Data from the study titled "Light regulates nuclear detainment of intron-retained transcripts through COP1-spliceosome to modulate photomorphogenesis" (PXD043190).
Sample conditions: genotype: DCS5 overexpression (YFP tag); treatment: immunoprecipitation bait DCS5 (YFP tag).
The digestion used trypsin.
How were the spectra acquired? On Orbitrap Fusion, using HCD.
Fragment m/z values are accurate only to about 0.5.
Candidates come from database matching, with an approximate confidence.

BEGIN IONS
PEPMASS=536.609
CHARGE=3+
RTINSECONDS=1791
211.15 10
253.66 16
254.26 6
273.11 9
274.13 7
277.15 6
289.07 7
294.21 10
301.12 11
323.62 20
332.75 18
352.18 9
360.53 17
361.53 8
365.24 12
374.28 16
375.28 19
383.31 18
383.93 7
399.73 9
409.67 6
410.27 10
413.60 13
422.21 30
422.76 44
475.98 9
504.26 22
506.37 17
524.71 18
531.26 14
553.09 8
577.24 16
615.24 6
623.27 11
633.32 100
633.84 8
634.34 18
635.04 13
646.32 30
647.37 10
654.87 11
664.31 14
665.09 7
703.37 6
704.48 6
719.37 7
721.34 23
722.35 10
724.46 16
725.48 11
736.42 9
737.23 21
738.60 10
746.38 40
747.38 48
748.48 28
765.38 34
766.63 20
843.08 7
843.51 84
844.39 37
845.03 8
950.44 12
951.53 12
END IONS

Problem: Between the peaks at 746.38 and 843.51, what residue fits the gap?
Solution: It works out to 97.13, which fits proline (P) (residue mass 97.05).

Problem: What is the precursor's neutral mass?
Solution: The neutral mass is 1606.805 Da, from (m/z − 1.00728) × 3.

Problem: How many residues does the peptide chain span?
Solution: The peptide has 14 residues.

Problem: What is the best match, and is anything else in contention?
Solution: HRPDASTPIEETVR
Conf.: near certain
Competing matches: -

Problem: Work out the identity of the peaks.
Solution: 375.28 (y3), 504.26 (y4), 633.32 (y5), 746.38 (y6), 843.51 (y7), 422.21 (y7 2+), 294.21 (b2), 506.37 (b4), 253.66 (b4 2+), 577.24 (b5), 289.07 (b5 2+), 664.31 (b6), 332.75 (b6 2+), 765.38 (b7), 383.31 (b7 2+), 553.09 (b10 2+), 615.24 (y5-H2O), 277.15 (b2-NH3), 646.32 (b6-H2O), 747.38 (b7-H2O), 647.37 (b6-H2O 13C), 748.48 (b7-H2O 13C), 844.39 (y7 13C)

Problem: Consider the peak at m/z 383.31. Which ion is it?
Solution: What appears at m/z 383.31 is b7 2+, namely the first 7 residues (HRPDAST), charge 2+.

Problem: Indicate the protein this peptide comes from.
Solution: Probable voltage-gated potassium channel subunit beta (KAB1, O23016), residues 122 to 135.

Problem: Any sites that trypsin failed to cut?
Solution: There are none.